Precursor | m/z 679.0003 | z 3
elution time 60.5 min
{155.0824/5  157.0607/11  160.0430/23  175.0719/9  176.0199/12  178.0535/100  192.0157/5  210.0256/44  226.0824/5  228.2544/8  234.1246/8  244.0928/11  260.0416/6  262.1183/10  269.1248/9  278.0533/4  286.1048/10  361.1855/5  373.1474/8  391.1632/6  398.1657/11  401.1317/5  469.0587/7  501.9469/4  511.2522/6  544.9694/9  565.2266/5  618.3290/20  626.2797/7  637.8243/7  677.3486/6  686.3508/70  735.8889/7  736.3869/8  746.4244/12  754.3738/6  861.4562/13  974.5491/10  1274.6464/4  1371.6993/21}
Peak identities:
618.3290	y5
746.4244	y6 +K
861.4562	y7 +D
1274.6464	y11
637.8243	y11²⁺
1371.6993	y12 +P
686.3508	y12²⁺
735.8889	y13²⁺ +V
175.0719	b2 +SS
565.2266	b5 +ENF
677.3486	y12-H2O²⁺
157.0607	b2-H2O
286.1048	b3-H2O
401.1317	b4-NH3
269.1248	internal-PGN
361.1855	internal-NFV
391.1632	internal-ENF
398.1657	internal-PGNE
511.2522	internal-PGNEI
626.2797	internal-PGNEID
736.3869	y13²⁺ iso1
Candidates:
1. SSENFVPGNEIDKPC[+57.0215]TIK - 0.90
Modified residues: carbamidomethylation on C15 | Formula: C87H139N23O31S | Precursor mass error: +3.1 ppm | Intensity explained: 47% | Order taken from the database: E3-F5, G8-I11, P14-K18

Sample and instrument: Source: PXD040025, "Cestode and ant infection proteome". This sample is of Temnothorax nylanderi origin. Digest: trypsin. The instrument in this experiment was Q Exactive HF; ions were fragmented by HCD.